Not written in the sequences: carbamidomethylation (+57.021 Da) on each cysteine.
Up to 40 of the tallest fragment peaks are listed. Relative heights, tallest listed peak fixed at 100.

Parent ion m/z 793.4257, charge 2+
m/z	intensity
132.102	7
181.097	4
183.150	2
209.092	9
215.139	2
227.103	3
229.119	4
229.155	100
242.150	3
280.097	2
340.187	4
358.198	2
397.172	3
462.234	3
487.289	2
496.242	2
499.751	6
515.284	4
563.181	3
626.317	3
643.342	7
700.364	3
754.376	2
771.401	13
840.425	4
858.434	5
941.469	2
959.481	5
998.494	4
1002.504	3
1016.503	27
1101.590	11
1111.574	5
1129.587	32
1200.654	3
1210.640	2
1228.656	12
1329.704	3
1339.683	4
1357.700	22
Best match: KGSELQGASTGLVEPL
How sure: very high, 99%
Next best: none
Modified residues: none
Formula: C68H116N18O25
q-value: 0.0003
Source protein: Pre-rRNA-processing protein pro-1 (pro-1, Q22006)
Position in protein: 47-62
Taxon: Caenorhabditis elegans
Neutral mass: 1584.837 Da
Stretches of unproven order: K1-L5
Ion assignments:
132.102 → y1
209.092 → int. EP-H2O
227.103 → int. EP
229.119 → int. VE
229.155 → y2
242.150 → int. LQ
340.187 → y3-H2O
358.198 → y3
487.289 → a5
499.751 → b11-H2O++
515.284 → b5
626.317 → b6-NH3
643.342 → b6
700.364 → b7
754.376 → b8-NH3
771.401 → b8
840.425 → b9-H2O
858.434 → b9
941.469 → b10-H2O
959.481 → b10
998.494 → b11-H2O
1016.503 → b11
1101.590 → a12
1111.574 → b12-H2O
1129.587 → b12
1200.654 → a13
1210.640 → b13-H2O
1228.656 → b13
1329.704 → a14
1339.683 → b14-H2O
1357.700 → b14

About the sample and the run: The biological material was derived from Caenorhabditis elegans. For digestion, chymotrypsin was used.